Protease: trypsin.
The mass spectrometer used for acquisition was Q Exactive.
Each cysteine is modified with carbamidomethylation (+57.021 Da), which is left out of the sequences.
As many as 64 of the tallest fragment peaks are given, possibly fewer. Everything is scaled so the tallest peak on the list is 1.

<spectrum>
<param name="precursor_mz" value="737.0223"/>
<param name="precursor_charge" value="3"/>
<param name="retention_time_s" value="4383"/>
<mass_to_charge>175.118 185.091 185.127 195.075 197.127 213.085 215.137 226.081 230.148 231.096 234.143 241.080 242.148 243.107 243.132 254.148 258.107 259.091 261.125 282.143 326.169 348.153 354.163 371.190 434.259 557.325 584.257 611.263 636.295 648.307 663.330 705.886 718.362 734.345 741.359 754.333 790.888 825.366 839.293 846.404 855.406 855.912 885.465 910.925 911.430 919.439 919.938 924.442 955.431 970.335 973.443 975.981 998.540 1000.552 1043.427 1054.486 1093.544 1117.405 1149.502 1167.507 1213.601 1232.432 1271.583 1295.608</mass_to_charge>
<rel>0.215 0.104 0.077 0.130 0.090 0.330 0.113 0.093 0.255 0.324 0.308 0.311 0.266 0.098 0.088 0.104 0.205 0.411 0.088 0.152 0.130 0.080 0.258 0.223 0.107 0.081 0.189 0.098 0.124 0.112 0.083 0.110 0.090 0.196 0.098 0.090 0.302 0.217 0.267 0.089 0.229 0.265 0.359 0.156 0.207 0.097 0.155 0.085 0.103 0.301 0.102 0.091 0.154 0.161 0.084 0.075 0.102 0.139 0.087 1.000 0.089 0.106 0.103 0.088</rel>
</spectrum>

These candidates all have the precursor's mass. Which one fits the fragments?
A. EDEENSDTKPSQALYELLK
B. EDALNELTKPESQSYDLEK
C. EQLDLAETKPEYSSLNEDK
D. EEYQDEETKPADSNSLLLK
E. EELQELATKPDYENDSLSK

Choose E, EELQELATKPDYENDSLSK.

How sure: 99%
Assigned peaks: internal PD-CO = 185.09; internal LA = 185.13; internal PD = 213.09; internal EL-CO = 215.14; internal TK = 230.15; a2 = 231.10; y2 = 234.14; b2-H2O = 241.08; internal LQ = 242.15; internal EL = 243.13; internal QE = 258.11; b2 = 259.09; b3-H2O = 354.16; internal ELQ = 371.19; y4 = 434.26; y10 2+ = 584.26; b5-H2O = 611.26; y11 2+ = 648.31; y6 = 663.33; y13 2+ = 734.35; y14 2+ = 790.89; y15-H2O 2+ = 846.40; y15 2+ = 855.41; y15 2+ 13C = 855.91; y16-NH3 2+ = 910.93; y16-NH3 2+ 13C = 911.43; y16 2+ = 919.44; y16 2+ 13C = 919.94; y8 = 955.43; y17 2+ = 975.98; y10-H2O = 1149.50; y10 = 1167.51; y11 = 1295.61
Probable second peptide in the scan: GANDFMCDEMER [z=2] - y1 = 175.12; b3 = 243.11; y6 = 839.29; y7 = 970.34; y8 = 1117.41; y9 = 1232.43